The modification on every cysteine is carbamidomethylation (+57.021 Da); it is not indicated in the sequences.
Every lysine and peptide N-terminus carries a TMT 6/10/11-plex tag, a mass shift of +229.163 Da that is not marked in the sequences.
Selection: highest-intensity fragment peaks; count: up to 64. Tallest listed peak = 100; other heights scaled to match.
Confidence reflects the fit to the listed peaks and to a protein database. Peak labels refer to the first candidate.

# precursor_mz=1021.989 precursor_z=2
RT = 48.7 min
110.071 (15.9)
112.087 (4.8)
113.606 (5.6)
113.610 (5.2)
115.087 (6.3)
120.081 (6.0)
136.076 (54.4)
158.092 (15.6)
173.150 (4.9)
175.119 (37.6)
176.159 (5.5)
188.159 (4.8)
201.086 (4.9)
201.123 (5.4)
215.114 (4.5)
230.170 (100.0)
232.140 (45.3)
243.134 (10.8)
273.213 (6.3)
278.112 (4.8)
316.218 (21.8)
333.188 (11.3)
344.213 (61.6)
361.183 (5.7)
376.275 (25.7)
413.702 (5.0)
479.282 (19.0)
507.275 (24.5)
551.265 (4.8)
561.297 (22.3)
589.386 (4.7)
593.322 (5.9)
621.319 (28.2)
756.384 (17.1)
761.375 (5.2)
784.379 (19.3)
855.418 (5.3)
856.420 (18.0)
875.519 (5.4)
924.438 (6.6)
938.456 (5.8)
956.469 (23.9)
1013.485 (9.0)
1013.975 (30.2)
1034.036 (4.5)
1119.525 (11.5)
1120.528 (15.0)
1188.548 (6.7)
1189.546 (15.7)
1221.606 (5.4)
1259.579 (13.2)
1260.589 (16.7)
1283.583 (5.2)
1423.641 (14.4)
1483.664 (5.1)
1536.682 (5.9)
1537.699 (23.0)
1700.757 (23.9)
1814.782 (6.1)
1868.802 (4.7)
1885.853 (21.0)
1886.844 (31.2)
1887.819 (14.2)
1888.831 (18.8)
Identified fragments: 175.119 = y1 +R, 232.140 = y2 +G, 361.183 = y3 +E, 561.297 = y5 +SL, 761.375 = y7 +AE, 924.438 = y8 +Y, 1188.548 = y10 +TY, 1259.579 = y11 +A, 1536.682 = y13 +NY, 344.213 = b1 +N, 507.275 = b2 +Y, 621.319 = b3 +N, 784.379 = b4 +Y, 855.418 = b5 +A, 956.469 = b6 +T, 1119.525 = b7 +Y, 158.092 = y1-17, 215.114 = y2-17, 938.456 = b6-18, 316.218 = a1, 479.282 = a2, 593.322 = a3, 756.384 = a4, 201.086 = AE internal, 201.123 = SL internal, 243.134 = LE internal, 278.112 = YN internal, 112.087 = imm. R-17, 136.076 = imm. Y, 230.170 = cleaved tag, 1120.528 = b7 M+1, 1260.589 = y11 M+1
Putative peptide: NYNYATYYAESLEGR - confident, 99%
PTMs: only the fixed ones; Intensity explained: 63%; Backbone bonds with an ion: 12 of 14; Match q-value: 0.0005; Protein: Ig-like domain-containing protein (A0ABK0LEA9); Measured neutral mass: 2041.963 Da; Order taken from the database: A9-E10, S11-L12

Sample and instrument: The biological source of the sample is Rattus norvegicus. The proteins underwent trypsin digestion. Recorded with HCD fragmentation (instrument: Q Exactive).